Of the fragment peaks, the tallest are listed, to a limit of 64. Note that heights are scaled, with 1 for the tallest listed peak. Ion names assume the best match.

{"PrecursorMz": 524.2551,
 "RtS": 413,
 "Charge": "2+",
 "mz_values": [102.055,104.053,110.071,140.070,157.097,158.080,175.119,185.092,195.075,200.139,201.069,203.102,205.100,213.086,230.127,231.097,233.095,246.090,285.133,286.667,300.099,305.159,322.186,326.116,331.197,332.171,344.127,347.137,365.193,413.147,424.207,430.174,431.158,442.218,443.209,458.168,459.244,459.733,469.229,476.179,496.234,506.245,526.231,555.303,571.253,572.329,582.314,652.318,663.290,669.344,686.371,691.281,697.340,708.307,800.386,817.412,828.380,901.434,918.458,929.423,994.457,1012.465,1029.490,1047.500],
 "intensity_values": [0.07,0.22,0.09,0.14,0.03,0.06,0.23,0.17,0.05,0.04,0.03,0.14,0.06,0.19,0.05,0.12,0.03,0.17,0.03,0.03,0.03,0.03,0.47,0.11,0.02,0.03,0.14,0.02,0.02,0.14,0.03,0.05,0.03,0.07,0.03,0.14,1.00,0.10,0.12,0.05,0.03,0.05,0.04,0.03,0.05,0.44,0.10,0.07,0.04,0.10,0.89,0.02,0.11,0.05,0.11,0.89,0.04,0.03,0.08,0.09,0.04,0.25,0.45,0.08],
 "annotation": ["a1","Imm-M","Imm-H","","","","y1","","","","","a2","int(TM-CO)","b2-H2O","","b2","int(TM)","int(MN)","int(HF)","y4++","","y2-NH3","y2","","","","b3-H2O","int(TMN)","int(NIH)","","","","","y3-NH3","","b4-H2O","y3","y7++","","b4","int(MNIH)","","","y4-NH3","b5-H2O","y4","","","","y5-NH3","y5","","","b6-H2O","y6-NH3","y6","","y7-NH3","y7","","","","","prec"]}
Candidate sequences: {"ETMNIHFR": 0.99}
Elemental formula: C45H70N14O13S | Calculated monoisotopic mass: 1046.4967 Da | Precursor mass error: -1.1 ppm | Matched intensity: 72% | Bonds covered: 7 of 7 | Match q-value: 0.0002 | Measured neutral mass: 1046.496 Da

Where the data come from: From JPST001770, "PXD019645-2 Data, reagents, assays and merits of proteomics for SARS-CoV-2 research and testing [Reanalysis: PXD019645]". Cleaved with trypsin. Spectra were acquired on Orbitrap Fusion Lumos.